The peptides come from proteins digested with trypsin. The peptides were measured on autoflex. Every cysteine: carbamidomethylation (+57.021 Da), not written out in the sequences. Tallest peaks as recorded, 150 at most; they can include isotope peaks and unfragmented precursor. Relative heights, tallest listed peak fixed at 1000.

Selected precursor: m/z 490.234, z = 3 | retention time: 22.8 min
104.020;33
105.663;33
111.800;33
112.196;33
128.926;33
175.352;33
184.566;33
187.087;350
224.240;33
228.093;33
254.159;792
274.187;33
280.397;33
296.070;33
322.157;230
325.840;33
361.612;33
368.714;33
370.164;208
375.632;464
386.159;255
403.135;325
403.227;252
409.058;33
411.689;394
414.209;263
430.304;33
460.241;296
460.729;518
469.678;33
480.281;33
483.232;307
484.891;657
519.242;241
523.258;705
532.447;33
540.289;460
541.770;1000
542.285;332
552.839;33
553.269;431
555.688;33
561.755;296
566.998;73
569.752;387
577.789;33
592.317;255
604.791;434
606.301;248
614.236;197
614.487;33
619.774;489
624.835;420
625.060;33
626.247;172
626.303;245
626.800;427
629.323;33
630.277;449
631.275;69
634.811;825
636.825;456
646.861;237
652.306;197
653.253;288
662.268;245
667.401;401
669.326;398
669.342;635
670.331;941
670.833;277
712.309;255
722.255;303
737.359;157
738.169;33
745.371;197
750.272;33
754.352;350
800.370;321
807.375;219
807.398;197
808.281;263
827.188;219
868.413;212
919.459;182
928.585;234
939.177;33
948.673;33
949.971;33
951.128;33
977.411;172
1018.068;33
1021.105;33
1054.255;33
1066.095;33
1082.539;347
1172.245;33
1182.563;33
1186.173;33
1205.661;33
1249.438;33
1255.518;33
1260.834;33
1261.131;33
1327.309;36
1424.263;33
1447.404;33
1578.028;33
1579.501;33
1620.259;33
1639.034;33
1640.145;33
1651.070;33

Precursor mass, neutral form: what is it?
1467.680 Da [(m/z − 1.00728) × 3].

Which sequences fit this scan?
EAWYIHEHVER (confident)

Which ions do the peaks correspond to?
{"403.23": "y3", "540.29": "y4", "669.33": "y5", "919.46": "y7", "460.24": "y7++", "1082.54": "y8", "541.77": "y8++", "634.81": "y9++", "670.33": "y10++", "800.37": "b6", "523.26": "y4-NH3", "652.31": "y5-NH3", "626.30": "y9-NH3++", "670.83": "y10++ isotope"}

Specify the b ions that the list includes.
b6.

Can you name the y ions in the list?
y3, y4, y5, y7, y8, y9 and y10.